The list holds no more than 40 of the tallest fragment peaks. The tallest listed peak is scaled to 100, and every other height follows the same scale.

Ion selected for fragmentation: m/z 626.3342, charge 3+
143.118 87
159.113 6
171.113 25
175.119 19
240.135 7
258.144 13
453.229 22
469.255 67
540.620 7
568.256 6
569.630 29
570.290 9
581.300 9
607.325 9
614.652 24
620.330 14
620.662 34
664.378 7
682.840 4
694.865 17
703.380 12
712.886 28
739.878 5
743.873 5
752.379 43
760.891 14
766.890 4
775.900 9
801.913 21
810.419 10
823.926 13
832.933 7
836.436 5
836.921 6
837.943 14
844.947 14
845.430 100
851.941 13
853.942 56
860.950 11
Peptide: GISVDNIARLNRDFMR
Match confidence: highly likely
Other possibilities: none found
Modifications: none
Calculated mass: 1875.9737 Da
Mass error: +3.7 ppm
Intensity explained: 69%
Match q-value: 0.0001
Taxon: Akkermansia muciniphila
Residues the ladder does not order: N6-R12, F14-M15
Fragment ions: a2 143.118; b2 171.113; y1 175.119; b3-H2O 240.135; b3 258.144; y3 453.229; y13³⁺ 540.620; y4 568.256; y14³⁺ 569.630; y9-NH3²⁺ 581.300; y15³⁺ 607.325; precursor-H2O³⁺ 620.330; precursor-NH3³⁺ 620.662; y11-NH3²⁺ 694.865; y11²⁺ 703.380; b13²⁺ 712.886; y12²⁺ 760.891; y13-NH3²⁺ 801.913; y13²⁺ 810.419; y14-NH3²⁺ 845.430; b15²⁺ 851.941; y14²⁺ 853.942

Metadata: The sample was prepared from Akkermansia muciniphila ATCC BAA-835. The sample: strain: MucT (ATCC BAA-835); material: cells; medium: basal medium; treatment: vehicle control; time: 12 h. The digestion used trypsin. Acquired on Orbitrap Exploris 480 with HCD.